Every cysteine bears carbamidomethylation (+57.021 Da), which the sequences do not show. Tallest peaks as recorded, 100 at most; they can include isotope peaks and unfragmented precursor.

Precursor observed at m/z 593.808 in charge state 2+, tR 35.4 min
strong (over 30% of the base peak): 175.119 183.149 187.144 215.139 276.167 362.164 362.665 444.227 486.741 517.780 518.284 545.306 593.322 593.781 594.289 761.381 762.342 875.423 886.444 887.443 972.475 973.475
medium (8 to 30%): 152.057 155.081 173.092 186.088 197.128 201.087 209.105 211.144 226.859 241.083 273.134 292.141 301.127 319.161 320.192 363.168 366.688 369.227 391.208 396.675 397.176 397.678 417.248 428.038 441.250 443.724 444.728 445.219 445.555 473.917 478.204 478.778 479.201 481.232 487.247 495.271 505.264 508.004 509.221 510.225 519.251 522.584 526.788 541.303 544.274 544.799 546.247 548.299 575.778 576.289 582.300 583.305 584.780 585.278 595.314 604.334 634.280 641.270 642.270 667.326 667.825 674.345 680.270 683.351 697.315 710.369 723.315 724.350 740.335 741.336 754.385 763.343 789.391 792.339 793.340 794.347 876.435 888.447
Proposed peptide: TIPLQDQDTR (firm, 99%)
Mods: none; Formula: C49H83N15O19; Intensity explained: 27%; Protein match: Chaperedoxin (cnoX, P77395); Taxon: Escherichia coli; Neutral mass: 1185.601 Da; Order not fixed by the main ion series: T1-I2, Q7-D8
Peak annotations: 175.12 [y1], 276.17 [y2], 519.25 [y4], 634.28 [y5], 762.34 [y6], 875.42 [y7], 972.48 [y8], 486.74 [y8(2+)], 215.14 [b2], 197.13 [b2-H2O], 187.14 [a2], 697.32 [int. PLQDQD], 487.25 [y8(2+) 13C], 763.34 [y6 13C], 973.48 [y8 13C]

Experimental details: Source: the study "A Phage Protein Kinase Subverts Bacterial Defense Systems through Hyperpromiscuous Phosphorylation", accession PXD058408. This one is from Escherichia coli. The sample: material: cells. Digestion was done with trypsin. Which fragmentation method? HCD.